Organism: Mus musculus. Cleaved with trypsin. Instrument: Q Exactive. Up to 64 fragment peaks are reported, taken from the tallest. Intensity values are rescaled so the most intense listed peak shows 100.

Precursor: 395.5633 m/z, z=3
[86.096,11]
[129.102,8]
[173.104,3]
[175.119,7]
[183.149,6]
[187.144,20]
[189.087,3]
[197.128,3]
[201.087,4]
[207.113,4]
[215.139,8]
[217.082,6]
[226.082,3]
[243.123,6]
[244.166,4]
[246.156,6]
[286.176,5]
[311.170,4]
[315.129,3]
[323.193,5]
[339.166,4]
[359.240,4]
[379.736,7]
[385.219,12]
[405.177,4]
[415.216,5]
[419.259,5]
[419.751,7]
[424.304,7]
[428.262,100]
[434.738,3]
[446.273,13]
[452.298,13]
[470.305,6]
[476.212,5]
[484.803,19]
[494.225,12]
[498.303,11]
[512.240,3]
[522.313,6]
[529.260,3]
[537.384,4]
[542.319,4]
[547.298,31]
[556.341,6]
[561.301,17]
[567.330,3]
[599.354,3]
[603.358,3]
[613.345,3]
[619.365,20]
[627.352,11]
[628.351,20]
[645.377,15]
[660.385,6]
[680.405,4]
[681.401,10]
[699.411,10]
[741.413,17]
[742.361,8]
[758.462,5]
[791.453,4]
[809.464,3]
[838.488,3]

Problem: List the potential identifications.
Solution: TDIPISNIRR
Assignment confidence: confident, 99%

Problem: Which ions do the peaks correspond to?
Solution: y7++ = 428.262; y5-NH3 = 628.351; y8++ = 484.803; y5 = 645.377; imm. L/I = 86.096; int(PISNIR) = 681.401; y7-NH3++ = 419.751; y1 = 175.119; y6++ = 379.736; b2 = 217.082; y5++ = 323.193; y6 = 758.462; y7-H2O++ = 419.259; y9++ = 542.319; y7-NH3 = 838.488; a2 = 189.087